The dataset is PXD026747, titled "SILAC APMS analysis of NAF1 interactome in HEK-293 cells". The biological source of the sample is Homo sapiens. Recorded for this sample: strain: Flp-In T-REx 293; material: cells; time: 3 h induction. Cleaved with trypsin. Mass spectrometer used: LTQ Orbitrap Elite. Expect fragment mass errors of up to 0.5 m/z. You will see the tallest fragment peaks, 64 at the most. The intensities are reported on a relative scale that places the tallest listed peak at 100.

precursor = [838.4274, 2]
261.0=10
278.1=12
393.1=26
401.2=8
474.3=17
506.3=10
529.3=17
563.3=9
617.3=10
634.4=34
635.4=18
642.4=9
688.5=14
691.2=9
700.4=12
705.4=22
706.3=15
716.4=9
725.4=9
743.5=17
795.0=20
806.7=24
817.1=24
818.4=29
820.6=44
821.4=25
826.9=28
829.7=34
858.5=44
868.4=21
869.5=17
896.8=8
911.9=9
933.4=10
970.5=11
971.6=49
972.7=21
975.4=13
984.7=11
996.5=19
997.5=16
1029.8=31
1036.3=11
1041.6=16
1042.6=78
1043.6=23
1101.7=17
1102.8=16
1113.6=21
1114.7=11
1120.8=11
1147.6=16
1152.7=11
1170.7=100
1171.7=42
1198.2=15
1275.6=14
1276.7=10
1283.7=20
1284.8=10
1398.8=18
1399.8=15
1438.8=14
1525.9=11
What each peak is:
278.1: b2
393.1: b3
401.2: y3
506.3: b4
529.3: y4
563.3: b5
617.3: b6-NH3
634.4: b6
635.4: b6+i
642.4: y5 or y12(2+)
705.4: b7
743.5: y6
818.4: b8
829.7: parent-H2O(2+)
858.5: y7
933.4: b9
971.6: y8
972.7: y8+i
1042.6: y9
1043.6: y9+i
1113.6: y10
1114.7: y10+i
1147.6: b11
1152.7: y11-H2O
1170.7: y11
1171.7: y11+i
1275.6: b12
1276.7: b12+i
1283.7: y12
1284.8: y12+i
1398.8: y13
1399.8: y13+i
1438.8: b13
1525.9: b14
Call: NYDIGAALDTIQYSK[+4.0251]
Conf.: 99%
Molecular formula: C74H110[2H]4N18O26
Error: -0.0 ppm
Bonds covered: 12 of 14
Species: Homo sapiens
Neutral mass: 1674.840 Da
Residues whose order the peaks leave open: N1-Y2, T10-I11